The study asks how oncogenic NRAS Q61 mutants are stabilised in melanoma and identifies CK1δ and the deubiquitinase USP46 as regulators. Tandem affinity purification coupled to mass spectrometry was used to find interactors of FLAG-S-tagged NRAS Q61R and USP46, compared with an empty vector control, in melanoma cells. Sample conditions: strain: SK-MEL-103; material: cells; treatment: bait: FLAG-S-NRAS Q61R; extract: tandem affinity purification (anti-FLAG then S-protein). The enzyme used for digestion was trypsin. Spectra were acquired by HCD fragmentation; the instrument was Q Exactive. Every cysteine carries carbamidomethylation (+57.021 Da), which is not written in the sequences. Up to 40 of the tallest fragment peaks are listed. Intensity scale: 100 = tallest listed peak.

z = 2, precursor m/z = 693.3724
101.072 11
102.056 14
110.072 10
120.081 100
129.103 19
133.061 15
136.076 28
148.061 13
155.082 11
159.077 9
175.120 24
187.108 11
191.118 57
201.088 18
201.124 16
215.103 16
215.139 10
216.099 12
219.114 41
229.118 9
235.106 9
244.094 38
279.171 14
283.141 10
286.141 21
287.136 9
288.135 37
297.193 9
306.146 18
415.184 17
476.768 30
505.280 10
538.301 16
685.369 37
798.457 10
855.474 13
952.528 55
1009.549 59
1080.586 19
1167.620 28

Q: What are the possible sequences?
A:
#1 AFSAGPGLFSYIR (confidence 0.99)

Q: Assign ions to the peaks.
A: [(120.081, "immonium F"), (1009.549, "y9+"), (191.118, "a2+"), (952.528, "y8+"), (219.114, "b2+"), (685.369, "y5+"), (288.135, "b3-H2O+"), (476.768, "y8++"), (1167.620, "y11+"), (136.076, "immonium Y"), (175.120, "y1+"), (1080.586, "y10+"), (306.146, "b3+"), (538.301, "y4+"), (855.474, "y7+"), (216.099, "int. SAG"), (155.082, "int. GP"), (798.457, "y6+"), (505.280, "y9++"), (283.141, "int. AGPG"), (235.106, "int. FS"), (159.077, "int. SA")]

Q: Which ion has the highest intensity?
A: m/z: 120.081 | Ion: immonium F | Description: the immonium ion of phenylalanine